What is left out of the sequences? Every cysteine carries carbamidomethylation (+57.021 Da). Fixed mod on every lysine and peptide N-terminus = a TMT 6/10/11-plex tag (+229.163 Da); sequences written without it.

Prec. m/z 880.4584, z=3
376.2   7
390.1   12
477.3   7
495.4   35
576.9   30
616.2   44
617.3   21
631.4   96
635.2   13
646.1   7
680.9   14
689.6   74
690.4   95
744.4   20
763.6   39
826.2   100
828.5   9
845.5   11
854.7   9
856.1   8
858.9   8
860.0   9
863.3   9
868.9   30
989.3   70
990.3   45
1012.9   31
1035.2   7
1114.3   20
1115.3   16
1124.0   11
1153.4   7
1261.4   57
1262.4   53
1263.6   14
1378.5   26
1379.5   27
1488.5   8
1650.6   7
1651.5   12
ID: TVSVPSEGQFPEYPQEGTTK (90%)
Chemical formula: C112[13C]8H185N25[15N]2O39
Theoretical neutral mass: 2638.3532 Da
Mass error: +0.1 ppm
Intensity explained: 77%
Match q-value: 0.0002
Source protein: RAS protein activator like 2 (Rasal2, E9PW37)
Protein's organism: Mus musculus
Measured neutral mass: 2638.353 Da
Peak assignments: 376.2 y1 | 477.3 y2 | 495.4 y7^2 | 576.9 y8^2 | 616.2 b4 | 617.3 b4+i | 631.4 b10^2 | 635.2 y4 | 689.6 y10^2 | 744.4 b12^2 | 763.6 y11^2 | 826.2 b13^2 | 856.1 y13^2 | 989.3 y7 | 990.3 y7+i | 1012.9 y16^2 | 1114.3 b9 | 1115.3 b9+i | 1124.0 b19-17^2 or b19-18^2 | 1261.4 b10 | 1262.4 b10+i | 1378.5 y10 | 1379.5 y10+i | 1650.6 b13

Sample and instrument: Sample organism: Mus musculus. Digest: trypsin. MS2 fragmentation method: CID. The fragment scans are low resolution (about ±0.5 m/z).